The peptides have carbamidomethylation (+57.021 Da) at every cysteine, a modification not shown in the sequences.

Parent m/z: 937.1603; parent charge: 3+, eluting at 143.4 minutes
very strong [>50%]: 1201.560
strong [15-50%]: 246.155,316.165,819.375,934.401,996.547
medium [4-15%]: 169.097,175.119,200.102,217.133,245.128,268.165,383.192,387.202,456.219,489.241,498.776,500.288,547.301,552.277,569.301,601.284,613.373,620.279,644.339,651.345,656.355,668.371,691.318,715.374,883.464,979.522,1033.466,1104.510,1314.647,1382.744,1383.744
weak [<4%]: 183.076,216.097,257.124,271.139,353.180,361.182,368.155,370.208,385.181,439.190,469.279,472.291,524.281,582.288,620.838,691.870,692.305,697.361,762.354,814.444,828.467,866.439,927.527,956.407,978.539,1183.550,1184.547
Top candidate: AQANALVSQLPFAALLPAVDGAAMGADAR
Est. probability: 99%
Close rivals: none in contention
Modified residues: none
Chemical formula: C123H201N35O38S
Calculated mass: 2808.4592 Da
Mass error: -0.1 ppm
Share of listed intensity explained: 88%
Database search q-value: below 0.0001
Source protein: Glycosyl transferase, family 25 (SPO3385, Q5LN27)
Position in protein: 55-83
Protein's organism: Ruegeria pomeroyi
Order taken from the database: A1-Q2, S8-Q9, P11-A14, G25-A26
Assigned peaks: 169.097 (int PA); 175.119 (y1); 183.076 (b2-NH3); 200.102 (b2); 216.097 (int SQ); 217.133 (int PF-CO); 245.128 (int PF); 246.155 (y2); 257.124 (int ANA); 268.165 (int PAV); 271.139 (b3); 316.165 (int PFA); 361.182 (y3); 368.155 (b4-NH3); 370.208 (int ANAL); 383.192 (int PAVD); 385.181 (b4); 387.202 (int PFAA); 439.190 (b5-NH3); 456.219 (b5); 489.241 (y5); 500.288 (int PFAAL); 552.277 (b6-NH3); 569.301 (b6); 601.284 (y13++); 613.373 (int PFAALL); 620.279 (y6); 651.345 (b7-NH3); 668.371 (b7); 691.318 (y7); 762.354 (y8); 819.375 (y9); 866.439 (b9-NH3); 883.464 (b9); 934.401 (y10); 978.539 (b10-H2O); 979.522 (b10-NH3); 996.547 (b10); 1033.466 (y11); 1104.510 (y12); 1183.550 (y13-H2O); 1184.547 (y13-H2O isotope); 1201.560 (y13); 1314.647 (y14); 1382.744 (b14); 1383.744 (b14 isotope)

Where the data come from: Species listed for the study: Alteromonas macleodii and Ruegeria pomeroyi DSS-3. Experimental condition: strain: DSS-3; material: cells; medium: glucose + acetate. Digestion protease: trypsin. Data acquired on Orbitrap Fusion.